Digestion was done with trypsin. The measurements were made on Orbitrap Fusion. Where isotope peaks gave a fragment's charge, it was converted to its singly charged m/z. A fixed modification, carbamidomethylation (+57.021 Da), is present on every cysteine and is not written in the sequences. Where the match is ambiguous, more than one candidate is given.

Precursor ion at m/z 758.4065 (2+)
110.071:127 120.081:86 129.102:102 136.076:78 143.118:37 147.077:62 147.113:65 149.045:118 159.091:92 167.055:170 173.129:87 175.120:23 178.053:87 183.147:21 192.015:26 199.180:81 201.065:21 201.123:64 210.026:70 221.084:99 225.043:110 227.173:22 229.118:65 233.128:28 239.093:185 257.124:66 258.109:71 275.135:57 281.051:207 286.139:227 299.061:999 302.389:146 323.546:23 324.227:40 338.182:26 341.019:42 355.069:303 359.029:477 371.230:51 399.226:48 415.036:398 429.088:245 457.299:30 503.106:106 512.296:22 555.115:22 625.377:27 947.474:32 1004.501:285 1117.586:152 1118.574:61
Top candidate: DLGILGGSESELIGR (90%)
Modified residues: none; Chemical formula: C64H110N18O24; Precursor mass error: +2.9 ppm; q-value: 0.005; Observed mass: 1514.798 Da; Order taken from the database: D1-L2, G7-G14
Fragment matches: 175.120 (y1), 947.474 (y9), 1004.501 (y10), 1117.586 (y11), 229.118 (b2), 286.139 (b3), 399.226 (b4), 201.123 (a2), 371.230 (a4)